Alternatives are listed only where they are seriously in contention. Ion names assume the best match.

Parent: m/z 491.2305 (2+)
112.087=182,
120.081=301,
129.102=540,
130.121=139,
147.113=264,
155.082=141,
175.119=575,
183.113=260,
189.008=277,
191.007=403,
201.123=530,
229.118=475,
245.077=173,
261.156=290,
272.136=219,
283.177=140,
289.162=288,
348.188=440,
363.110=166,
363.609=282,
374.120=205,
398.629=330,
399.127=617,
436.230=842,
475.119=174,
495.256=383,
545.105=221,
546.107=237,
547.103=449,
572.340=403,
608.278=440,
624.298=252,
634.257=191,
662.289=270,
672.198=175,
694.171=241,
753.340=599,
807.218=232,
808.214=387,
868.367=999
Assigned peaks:
868.37 y7
753.34 y6
129.10 y1-H2O
201.12 a2
229.12 b2
348.19 y3
495.26 y4
120.08 Imm-F
261.16 y2
147.11 y1
624.30 y5
374.12 internal DEE
Matches:
- LDEEFSNK - 99%
Formula: C42H64N10O17; Error: +1.4 ppm; Intensity explained: 38%; Bond coverage: 7 of 7; Residues whose order the peaks leave open: none

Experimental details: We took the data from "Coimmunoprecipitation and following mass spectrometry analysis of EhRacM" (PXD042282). Biological source: Entamoeba histolytica HM-1:IMSS. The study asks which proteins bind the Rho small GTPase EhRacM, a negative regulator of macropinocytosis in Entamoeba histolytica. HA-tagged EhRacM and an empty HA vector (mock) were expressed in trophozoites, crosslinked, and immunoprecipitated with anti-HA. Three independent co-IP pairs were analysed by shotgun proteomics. The sample: strain: HM-1:IMSS; material: trophozoites; genotype: empty vector (pEhEx-HA mock); treatment: DSP crosslinking; medium: BIS medium; extract: anti-HA co-immunoprecipitation eluate. The enzyme used for digestion was trypsin. The spectra were recorded on Orbitrap Fusion Lumos.